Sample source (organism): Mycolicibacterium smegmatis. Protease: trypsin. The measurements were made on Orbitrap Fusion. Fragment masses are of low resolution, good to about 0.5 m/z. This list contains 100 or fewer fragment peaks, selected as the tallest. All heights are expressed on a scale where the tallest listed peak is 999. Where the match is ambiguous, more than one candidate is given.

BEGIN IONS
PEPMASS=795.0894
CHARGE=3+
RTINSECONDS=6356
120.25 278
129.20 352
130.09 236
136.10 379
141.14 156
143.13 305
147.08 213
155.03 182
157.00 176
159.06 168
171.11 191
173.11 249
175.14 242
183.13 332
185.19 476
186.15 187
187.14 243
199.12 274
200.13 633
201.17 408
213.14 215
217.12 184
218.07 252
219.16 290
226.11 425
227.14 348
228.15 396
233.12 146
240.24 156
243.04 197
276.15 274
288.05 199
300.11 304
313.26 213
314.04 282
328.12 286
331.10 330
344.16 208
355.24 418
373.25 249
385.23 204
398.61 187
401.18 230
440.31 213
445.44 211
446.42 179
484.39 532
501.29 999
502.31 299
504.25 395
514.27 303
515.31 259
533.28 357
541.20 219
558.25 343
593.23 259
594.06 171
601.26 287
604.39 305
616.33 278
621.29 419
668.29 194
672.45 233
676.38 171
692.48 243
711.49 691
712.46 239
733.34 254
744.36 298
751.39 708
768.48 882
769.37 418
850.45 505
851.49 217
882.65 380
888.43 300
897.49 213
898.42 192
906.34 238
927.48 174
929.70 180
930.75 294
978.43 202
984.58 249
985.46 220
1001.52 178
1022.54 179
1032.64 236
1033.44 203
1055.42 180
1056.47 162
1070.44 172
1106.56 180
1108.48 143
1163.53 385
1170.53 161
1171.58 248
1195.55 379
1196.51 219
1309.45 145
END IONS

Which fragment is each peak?
175.14  y1 +R
276.15  y2 +T
501.29  y4 +PQ
711.49  y6 +PL
768.48  y7 +G
897.49  y8 +E
984.58  y9 +S
1170.53  y11 +DA
1163.53  y22(2+)
171.11  b2 +GL
504.25  b5 +SM[Oxidation]V
676.38  b7 +DG
888.43  b9 +VL
1001.52  b10 +L
558.25  b11(2+) +L
240.24  b3-H2O
601.26  b6-H2O
143.13  a2
502.31  y4+i
712.46  y6+i
769.37  y7+i

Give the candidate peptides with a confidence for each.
{"GLSM[Oxidation]VDGVLLLVDASEGPLPQTR": "99%"}

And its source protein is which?
Large ribosomal subunit assembly factor BipA (typA, I7G6X1), residues 96 to 118.

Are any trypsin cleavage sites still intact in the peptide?
No site was missed.